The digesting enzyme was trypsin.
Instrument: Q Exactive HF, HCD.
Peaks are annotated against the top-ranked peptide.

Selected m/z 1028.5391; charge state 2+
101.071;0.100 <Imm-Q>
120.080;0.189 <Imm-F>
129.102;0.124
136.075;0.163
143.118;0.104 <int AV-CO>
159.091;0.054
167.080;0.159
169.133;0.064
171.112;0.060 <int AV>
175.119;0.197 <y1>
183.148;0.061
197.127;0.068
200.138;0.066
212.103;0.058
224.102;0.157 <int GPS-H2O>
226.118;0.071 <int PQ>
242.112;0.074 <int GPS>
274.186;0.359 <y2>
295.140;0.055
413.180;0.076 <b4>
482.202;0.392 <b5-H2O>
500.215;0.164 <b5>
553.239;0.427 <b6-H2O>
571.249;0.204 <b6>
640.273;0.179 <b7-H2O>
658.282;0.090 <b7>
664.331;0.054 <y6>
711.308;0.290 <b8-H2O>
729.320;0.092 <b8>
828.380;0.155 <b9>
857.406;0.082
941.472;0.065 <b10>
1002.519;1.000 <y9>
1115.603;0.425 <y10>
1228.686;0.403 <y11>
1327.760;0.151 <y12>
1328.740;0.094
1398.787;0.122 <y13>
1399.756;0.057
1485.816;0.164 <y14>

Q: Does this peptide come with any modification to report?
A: The answer is yes: cyclisation to pyroglutamate on the N-terminus.

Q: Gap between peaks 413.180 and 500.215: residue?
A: Subtraction gives 87.035, which matches the residue mass of serine (S) (87.032).

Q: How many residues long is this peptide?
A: Length: 20 residues.

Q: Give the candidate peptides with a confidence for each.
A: [-17.0265]-QFGPSASAVILPQLTSSDVR - 0.99

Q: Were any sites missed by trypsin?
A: No site was missed.

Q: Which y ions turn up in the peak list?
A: y1, y2, y6, y9, y10, y11, y12, y13 and y14.

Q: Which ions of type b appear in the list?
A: b4, b5, b6, b7, b8, b9 and b10.

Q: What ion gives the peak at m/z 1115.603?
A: The peak at m/z 1115.603 is y10: the last 10 residues (LPQLTSSDVR), charge 1+.